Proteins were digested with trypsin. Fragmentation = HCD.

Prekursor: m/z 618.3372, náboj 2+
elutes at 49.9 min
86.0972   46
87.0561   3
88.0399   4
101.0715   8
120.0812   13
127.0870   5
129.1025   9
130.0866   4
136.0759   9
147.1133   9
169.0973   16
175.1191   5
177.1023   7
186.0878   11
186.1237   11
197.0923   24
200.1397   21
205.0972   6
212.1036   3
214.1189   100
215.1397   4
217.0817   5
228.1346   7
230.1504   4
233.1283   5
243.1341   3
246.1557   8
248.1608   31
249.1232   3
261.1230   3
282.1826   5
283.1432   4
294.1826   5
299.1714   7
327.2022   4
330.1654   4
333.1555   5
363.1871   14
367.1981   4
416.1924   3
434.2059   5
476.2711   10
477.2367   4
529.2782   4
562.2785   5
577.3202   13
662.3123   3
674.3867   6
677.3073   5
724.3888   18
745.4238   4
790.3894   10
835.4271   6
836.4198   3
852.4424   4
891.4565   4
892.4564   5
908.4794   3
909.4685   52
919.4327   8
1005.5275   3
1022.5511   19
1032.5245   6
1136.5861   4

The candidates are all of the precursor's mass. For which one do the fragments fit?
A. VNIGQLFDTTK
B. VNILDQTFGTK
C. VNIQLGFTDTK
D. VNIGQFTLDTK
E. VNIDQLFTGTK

Option D. The b and y ions that match come to 9 for A, 7 for B, 8 for C, 12 for D and 7 for E.

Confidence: high, 99%
Assignments:
- L/I immonium, 86.0972
- N immonium, 87.0561
- D immonium, 88.0399
- Q immonium, 101.0715
- F immonium, 120.0812
- y1-H2O, 129.1025
- y1-NH3, 130.0866
- y1, 147.1133
- int. GQ, 186.0878
- a2, 186.1237
- b2-NH3, 197.0923
- int. NI-CO, 200.1397
- b2, 214.1189
- int. TL, 215.1397
- int. DT, 217.0817
- int. NI, 228.1346
- y2-H2O, 230.1504
- y2, 248.1608
- int. FT, 249.1232
- int. IGQ, 299.1714
- b3, 327.2022
- int. TLD, 330.1654
- int. GQF, 333.1555
- y3, 363.1871
- b4-NH3, 367.1981
- int. GQFT, 434.2059
- y4, 476.2711
- int. FTLD, 477.2367
- y5, 577.3202
- y6, 724.3888
- y7-NH3, 835.4271
- y7, 852.4424
- y8-H2O, 891.4565
- y8, 909.4685
- y9-NH3, 1005.5275
- y9, 1022.5511
- y10, 1136.5861